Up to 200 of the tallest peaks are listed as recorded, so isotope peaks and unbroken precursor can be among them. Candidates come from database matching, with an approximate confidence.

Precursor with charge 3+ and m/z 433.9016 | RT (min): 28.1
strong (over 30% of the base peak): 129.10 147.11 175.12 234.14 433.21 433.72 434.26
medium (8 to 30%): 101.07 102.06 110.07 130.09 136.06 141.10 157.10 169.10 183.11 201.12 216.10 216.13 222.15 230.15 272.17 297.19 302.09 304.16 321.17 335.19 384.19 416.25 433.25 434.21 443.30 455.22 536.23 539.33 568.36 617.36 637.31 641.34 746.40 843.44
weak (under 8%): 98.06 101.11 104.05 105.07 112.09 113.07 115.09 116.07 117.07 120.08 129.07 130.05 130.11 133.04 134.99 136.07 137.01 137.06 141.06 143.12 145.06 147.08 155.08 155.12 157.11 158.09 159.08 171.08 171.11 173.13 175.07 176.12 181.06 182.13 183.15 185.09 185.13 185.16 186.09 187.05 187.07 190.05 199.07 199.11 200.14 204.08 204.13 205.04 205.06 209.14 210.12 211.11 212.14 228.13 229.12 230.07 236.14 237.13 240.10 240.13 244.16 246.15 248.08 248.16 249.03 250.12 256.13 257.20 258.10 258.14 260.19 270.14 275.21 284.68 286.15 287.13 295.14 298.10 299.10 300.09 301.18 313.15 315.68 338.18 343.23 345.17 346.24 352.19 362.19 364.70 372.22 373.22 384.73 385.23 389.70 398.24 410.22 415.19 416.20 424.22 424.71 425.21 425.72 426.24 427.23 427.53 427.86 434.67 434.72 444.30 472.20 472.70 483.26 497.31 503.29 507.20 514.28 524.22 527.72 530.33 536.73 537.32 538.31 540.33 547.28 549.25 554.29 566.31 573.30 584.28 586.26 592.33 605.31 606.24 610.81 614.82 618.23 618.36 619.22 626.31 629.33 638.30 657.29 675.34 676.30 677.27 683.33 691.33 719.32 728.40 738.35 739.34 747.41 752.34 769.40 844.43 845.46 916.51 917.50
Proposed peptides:
  APSQAVESSPAKK: 99%
Modified residues: none
Calculated mass: 1298.6830 Da
Matched intensity: 28%
Cleavages seen: 12 of 12
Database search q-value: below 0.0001
Measured neutral mass: 1298.683 Da
Interpreted peaks:
  101.07 imm Q
  101.11 imm K
  102.06 imm E
  129.10 y1-H2O
  130.09 y1-NH3
  130.11 y1-H2O 13C
  141.10 a2
  147.11 y1
  169.10 b2
  222.15 y4(2+)
  228.13 a3
  256.13 b3
  257.20 y2-H2O
  275.21 y2
  295.14 PSQ-H2O internal
  297.19 PAK internal
  313.15 PSQ internal
  346.24 y3
  364.70 y7-H2O(2+)
  384.19 b4
  410.22 y12(3+)
  427.23 a5
  443.30 y4
  444.30 y4 13C
  455.22 b5
  483.26 PSQAV internal
  514.28 y10-NH3(2+)
  530.33 y5
  554.29 b6
  566.31 y11(2+)
  614.82 y12(2+)
  617.36 y6
  746.40 y7
  747.41 y7 13C
  845.46 y8
  916.51 y9

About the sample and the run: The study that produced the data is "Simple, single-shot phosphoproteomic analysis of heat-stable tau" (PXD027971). The study's record names Macaca mulatta and Rattus norvegicus. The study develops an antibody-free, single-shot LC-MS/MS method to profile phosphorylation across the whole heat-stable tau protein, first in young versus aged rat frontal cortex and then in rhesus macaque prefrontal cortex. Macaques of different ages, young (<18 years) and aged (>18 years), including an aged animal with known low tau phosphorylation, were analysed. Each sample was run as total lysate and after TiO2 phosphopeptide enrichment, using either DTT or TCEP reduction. Experimental condition: material: dorsolateral prefrontal cortex; time: 25.3 years of age; age group: aged; extract: heat-stable fraction, total lysate (unenriched). Peptides were produced with trypsin as the protease. Which instrument? Q Exactive.